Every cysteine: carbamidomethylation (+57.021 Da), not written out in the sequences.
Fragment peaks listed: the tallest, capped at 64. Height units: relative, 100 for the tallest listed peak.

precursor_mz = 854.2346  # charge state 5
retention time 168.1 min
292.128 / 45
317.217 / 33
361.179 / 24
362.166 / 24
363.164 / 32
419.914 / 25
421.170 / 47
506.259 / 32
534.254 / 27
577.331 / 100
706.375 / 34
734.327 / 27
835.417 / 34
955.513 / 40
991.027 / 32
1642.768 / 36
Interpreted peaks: y3 at 317.217, y5 at 577.331, y6 at 706.375, y7 at 835.417, y17^2+ at 955.513, y18^2+ at 991.027, b4 at 421.170, b5 at 534.254, b7 at 734.327, b14 at 1642.768, a5 at 506.259, internal AGY at 292.128, internal AGYA at 363.164
Assignment: AGEYIEASYM[+15.9949]NLQRPYTVAIAGYALALMNKLEEPYLGK
Probability correct: 85%
Mods: oxidation on M10; Theoretical neutral mass: 4266.1381 Da; Explained intensity: 88%; Backbone bonds with an ion: 10 of 37; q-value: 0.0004; Neutral mass: 4266.137 Da

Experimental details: Digestion was done with trypsin. Source instrument: Q Exactive Plus.